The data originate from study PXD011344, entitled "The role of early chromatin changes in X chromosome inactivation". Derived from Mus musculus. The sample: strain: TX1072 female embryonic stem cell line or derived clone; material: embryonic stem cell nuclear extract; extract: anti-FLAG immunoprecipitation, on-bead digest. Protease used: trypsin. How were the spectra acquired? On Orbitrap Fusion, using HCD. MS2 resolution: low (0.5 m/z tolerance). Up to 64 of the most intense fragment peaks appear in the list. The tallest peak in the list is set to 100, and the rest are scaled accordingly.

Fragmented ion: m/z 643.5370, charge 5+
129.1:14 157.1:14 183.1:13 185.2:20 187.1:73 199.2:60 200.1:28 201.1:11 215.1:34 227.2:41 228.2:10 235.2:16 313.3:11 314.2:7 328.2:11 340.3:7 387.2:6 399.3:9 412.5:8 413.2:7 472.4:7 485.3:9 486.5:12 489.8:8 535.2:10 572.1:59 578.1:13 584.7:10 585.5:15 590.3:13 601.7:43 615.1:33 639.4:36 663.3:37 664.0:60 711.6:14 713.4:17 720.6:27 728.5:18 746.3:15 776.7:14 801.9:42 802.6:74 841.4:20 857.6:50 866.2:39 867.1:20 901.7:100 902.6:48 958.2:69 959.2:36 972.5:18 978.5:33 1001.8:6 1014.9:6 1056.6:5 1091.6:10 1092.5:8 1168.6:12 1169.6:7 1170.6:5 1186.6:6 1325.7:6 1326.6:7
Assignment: LIIGQQCDTITILAQYNPHIHQLNSHSR
Match confidence: very strong
PTMs: none | Monoisotopic mass: 3212.6513 Da | Intensity explained: 49% | Bonds covered: 17 of 27 | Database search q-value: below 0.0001 | Protein match: Disks large homolog 5 (Dlg5, E9Q9R9) | Position in protein: 1412-1439 | Protein's organism: Mus musculus | Measured neutral mass: 3212.649 Da
Peak identities:
129.1 14 ?
157.1 14 y1-H2O+
183.1 13 ?
185.2 20 ?
187.1 73 ?
199.2 60 a2+
200.1 28 ?
201.1 11 ?
215.1 34 ?
227.2 41 b2+
228.2 10 ?
235.2 16 ?
313.3 11 ?
314.2 7 ?
328.2 11 ?
340.3 7 b3+
387.2 6 ?
399.3 9 y3+
412.5 8 ?
413.2 7 ?
472.4 7 ?
485.3 9 ?
486.5 12 y4+
489.8 8 y8++
535.2 10 ?
572.1 59 ?
578.1 13 ?
584.7 10 ?
585.5 15 ?
590.3 13 ?
601.7 43 y15+++
615.1 33 y10++
639.4 36 y16+++
663.3 37 y11++
664.0 60 ?
711.6 14 ?
713.4 17 y6+
720.6 27 y12++
728.5 18 a7+
746.3 15 ?
776.7 14 ?
801.9 42 y13++
802.6 74 ?
841.4 20 y7+
857.6 50 ?
866.2 39 y14++
867.1 20 ?
901.7 100 y15++
902.6 48 ?
958.2 69 y16++
959.2 36 ?
972.5 18 b9+
978.5 33 y8+
1001.8 6 ?
1014.9 6 y17++
1056.6 5 ?
1091.6 10 y9+
1092.5 8 y9+ isotope
1168.6 12 b11-H2O+
1169.6 7 ?
1170.6 5 ?
1186.6 6 b11+
1325.7 6 y11+
1326.6 7 ?